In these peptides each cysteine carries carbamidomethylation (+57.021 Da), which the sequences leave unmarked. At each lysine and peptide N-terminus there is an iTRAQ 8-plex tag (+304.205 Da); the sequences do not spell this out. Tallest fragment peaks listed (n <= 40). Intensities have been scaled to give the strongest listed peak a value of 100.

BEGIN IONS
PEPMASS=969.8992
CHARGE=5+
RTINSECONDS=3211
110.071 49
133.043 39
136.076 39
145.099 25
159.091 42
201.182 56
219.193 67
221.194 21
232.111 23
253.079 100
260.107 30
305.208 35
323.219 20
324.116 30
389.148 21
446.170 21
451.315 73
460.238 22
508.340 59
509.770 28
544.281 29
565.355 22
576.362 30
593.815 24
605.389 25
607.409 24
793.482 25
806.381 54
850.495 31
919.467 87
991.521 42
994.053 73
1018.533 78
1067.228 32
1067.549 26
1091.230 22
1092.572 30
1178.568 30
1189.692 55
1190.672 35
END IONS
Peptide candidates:
  AEDEGIVCVEGIAGGPVHIDYNCVPSVIYTHPEVAWVGK (90%)
PTMs: only the fixed ones
Formula: C203[13C]14H334N54[15N]2O65S2
Calculated monoisotopic mass: 4844.4403 Da
Error: +4.0 ppm
Explained intensity: 52%
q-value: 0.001
From protein: Dihydrolipoyl dehydrogenase, mitochondrial (C7M84_017415, A0A423SKE5)
Protein positions: 243-281
Species: Penaeus vannamei
Observed mass: 4844.460 Da
Peak identities: 110.071 -> immonium H | 133.043 -> immonium C(cam) | 136.076 -> immonium Y | 159.091 -> immonium W | 232.111 -> int(VC-CO) | 260.107 -> int(VC) | 389.148 -> int(CVE) | 446.170 -> int(CVEG) | 451.315 -> y_1 | 508.340 -> y_2 | 607.409 -> y_3 | 793.482 -> y_4 | 806.381 -> b_5 | 919.467 -> b_6 | 994.053 -> y_15++ | 1018.533 -> b_7 | 1178.568 -> b_8 | 1189.692 -> y_8

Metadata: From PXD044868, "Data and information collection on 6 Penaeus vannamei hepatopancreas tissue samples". This sample is of Penaeus vannamei origin. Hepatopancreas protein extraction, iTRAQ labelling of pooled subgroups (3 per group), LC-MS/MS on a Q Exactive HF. Sample details: material: hepatopancreas; treatment: white spot syndrome virus infection; time: 12 h post infection. Proteins were digested with trypsin. For these measurements the instrument was Q Exactive HF.